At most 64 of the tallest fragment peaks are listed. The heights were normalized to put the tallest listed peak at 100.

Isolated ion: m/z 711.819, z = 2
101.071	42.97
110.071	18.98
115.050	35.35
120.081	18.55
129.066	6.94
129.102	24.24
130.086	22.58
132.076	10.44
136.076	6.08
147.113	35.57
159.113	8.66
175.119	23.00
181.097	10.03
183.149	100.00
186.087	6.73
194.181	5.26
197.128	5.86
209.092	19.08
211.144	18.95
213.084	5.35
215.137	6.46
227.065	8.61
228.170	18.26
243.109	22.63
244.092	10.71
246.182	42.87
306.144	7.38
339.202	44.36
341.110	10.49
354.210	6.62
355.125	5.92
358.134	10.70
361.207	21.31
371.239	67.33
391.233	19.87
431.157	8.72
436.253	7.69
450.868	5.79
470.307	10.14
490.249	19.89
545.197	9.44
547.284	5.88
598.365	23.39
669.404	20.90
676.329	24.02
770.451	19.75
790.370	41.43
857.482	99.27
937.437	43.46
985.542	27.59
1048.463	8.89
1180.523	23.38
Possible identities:
1. GGQDQFNWEDVK [0.99]
Modifications: none; Calculated mass: 1421.6212 Da; Share of listed intensity explained: 43%; Cleavages seen: 10 of 11; Stretches of unproven order: none
Peak annotations: 147.113 [y1 +K] | 246.182 [y2 +V] | 361.207 [y3 +D] | 490.249 [y4 +E] | 676.329 [y5 +W] | 790.370 [y6 +N] | 937.437 [y7 +F] | 1180.523 [y9 +DQ] | 115.050 [b2 +GG] | 243.109 [b3 +Q] | 358.134 [b4 +D] | 129.102 [y1-H2O] | 130.086 [y1-NH3] | 228.170 [y2-H2O] | 1048.463 [y8-NH3] | 341.110 [b4-NH3] | 431.157 [internal-WED] | 545.197 [internal-NWED] | 101.071 [Q immonium] | 120.081 [F immonium]

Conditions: Sampled organism(s): Homo sapiens. Sample conditions: strain: HEK293T; material: cells (anti-FLAG immunoprecipitate); treatment: empty vector control; time: 48 h after transfection; extract: glycine eluate, trypsin digest. For digestion, trypsin was used. Setup: Q Exactive, HCD.